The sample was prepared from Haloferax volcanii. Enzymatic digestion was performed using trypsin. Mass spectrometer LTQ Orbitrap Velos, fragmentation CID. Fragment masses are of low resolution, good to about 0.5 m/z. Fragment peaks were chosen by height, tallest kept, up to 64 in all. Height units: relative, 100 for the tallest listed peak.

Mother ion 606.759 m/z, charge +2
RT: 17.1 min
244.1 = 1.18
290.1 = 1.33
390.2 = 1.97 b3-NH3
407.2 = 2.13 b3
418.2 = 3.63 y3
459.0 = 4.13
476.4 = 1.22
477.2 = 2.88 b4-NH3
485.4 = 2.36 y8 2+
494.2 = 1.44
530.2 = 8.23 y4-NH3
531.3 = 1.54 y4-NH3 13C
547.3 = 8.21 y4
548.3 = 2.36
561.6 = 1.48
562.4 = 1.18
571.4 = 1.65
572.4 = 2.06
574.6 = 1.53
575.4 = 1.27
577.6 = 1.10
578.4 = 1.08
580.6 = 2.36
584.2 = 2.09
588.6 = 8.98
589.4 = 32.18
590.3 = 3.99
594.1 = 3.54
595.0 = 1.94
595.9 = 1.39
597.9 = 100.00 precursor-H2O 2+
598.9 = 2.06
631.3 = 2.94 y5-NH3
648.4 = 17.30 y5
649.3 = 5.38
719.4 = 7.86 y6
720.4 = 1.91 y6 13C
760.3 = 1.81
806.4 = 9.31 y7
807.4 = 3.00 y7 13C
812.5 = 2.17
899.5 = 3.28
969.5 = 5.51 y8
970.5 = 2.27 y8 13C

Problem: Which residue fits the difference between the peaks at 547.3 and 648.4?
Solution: Measured gap 101.1 versus residue mass 101.0: a match to threonine (T).

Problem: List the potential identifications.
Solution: QDYSATEQDR [99%]

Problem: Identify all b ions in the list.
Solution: b3.

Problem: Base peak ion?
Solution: mz=597.9; ion=precursor-H2O 2+; description=the whole peptide after loss of water